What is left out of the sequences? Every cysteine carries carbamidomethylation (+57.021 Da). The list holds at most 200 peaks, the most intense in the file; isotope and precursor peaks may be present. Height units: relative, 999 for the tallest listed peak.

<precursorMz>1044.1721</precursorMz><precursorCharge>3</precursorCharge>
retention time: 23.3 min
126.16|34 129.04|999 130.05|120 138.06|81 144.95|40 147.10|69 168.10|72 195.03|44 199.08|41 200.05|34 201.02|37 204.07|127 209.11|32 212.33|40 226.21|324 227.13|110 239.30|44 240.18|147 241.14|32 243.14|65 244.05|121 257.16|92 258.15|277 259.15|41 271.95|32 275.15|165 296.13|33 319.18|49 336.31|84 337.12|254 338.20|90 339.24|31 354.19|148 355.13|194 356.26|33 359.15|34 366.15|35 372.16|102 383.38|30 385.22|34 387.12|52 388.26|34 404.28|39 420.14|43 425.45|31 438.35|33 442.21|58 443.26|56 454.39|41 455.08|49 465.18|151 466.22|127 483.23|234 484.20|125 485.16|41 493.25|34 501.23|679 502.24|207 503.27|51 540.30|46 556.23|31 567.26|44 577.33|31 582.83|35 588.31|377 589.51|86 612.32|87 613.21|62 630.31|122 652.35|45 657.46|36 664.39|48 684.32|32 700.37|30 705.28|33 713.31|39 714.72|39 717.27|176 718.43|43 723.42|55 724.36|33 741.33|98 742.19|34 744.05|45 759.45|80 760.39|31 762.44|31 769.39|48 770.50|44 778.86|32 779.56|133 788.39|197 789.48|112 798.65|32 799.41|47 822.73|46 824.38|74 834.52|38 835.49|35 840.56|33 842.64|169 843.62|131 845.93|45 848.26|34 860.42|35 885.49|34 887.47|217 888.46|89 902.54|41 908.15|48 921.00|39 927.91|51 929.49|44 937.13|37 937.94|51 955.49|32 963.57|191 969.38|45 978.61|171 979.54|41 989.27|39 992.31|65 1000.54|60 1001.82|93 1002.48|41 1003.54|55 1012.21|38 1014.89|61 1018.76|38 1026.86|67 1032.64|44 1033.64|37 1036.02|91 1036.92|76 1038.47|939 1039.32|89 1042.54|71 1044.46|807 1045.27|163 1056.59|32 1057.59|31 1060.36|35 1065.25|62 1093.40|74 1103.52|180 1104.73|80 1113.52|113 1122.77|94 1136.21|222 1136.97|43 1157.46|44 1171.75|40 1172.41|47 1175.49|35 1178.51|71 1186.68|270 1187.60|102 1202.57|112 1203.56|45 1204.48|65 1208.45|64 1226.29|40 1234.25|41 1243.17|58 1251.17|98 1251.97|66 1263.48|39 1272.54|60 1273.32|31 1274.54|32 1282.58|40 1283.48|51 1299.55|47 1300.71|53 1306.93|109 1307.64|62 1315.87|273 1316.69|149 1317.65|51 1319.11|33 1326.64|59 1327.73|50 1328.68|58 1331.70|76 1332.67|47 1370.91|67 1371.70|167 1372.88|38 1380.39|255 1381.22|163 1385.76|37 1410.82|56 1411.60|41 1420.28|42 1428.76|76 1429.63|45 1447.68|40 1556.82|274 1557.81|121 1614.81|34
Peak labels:
| m/z | ion |
|---|---|
| 147.10 | y1 +K |
| 275.15 | y2 +Q |
| 138.06 | y2++ |
| 404.28 | y3 +E |
| 588.31 | y5 +SP |
| 717.27 | y6 +E |
| 788.39 | y7 +A |
| 887.47 | y8 +V |
| 1002.48 | y9 +D |
| 1103.52 | y10 +T |
| 1202.57 | y11 +V |
| 1331.70 | y12 +E |
| 1556.82 | y14 +PK |
| 978.61 | y18++ |
| 1036.02 | y19++ +D |
| 1136.21 | y21++ +SI |
| 1186.68 | y22++ +T |
| 1251.17 | y23++ +E |
| 1380.39 | y25++ +EE |
| 244.05 | b2 +EN |
| 372.16 | b3 +K |
| 630.31 | b5 +EE |
| 759.45 | b6 +E |
| 860.42 | b7 +T |
| 1175.49 | b10 +SID |
| 1122.77 | b20++ |
| 129.04 | y1-H2O |
| 257.16 | y2-H2O |
| 258.15 | y2-NH3 |
| 226.21 | b2-H2O |
| 354.19 | b3-H2O |
| 355.13 | b3-NH3 |
| 612.32 | b5-H2O |
| 741.33 | b6-H2O |
| 1157.46 | b10-H2O |
| 1299.55 | b12-H2O |
| 1113.52 | b20-H2O++ |
| 483.23 | b4-H2O or y4-H2O |
| 501.23 | y4 or b4 |
| 1315.87 | y24++ or b24++ |
| 1038.47 | precursor-H2O+++ |
| 356.26 | b3-NH3 iso1 |
| 589.51 | y5 iso1 |
| 718.43 | y6 iso1 |
| 742.19 | b6-H2O iso1 |
| 760.39 | b6 iso1 |
| 789.48 | y7 iso1 |
| 888.46 | y8 iso1 |
| 1203.56 | y11 iso1 |
| 1332.67 | y12 iso1 |
| 1557.81 | y14 iso1 |
Putative IDs:
  ENKEEETSIDAAEKPKEVTDVAESPEQK	0.99
Molecular formula: C130H212N34O55; Matched intensity: 48%; Bonds covered: 19 of 27; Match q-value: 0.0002; Observed mass: 3129.494 Da

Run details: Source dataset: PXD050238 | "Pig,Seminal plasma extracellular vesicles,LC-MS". Species of origin: Sus scrofa domesticus. Recorded for this sample: strain: Yorkshire; material: seminal plasma extracellular vesicles; extract: ultracentrifugation-isolated vesicles, urea lysis, FASP trypsin digest. Enzymatic digestion was performed using trypsin. Data were collected with HCD fragmentation on Orbitrap Fusion. MS2 resolution: low (0.5 m/z tolerance).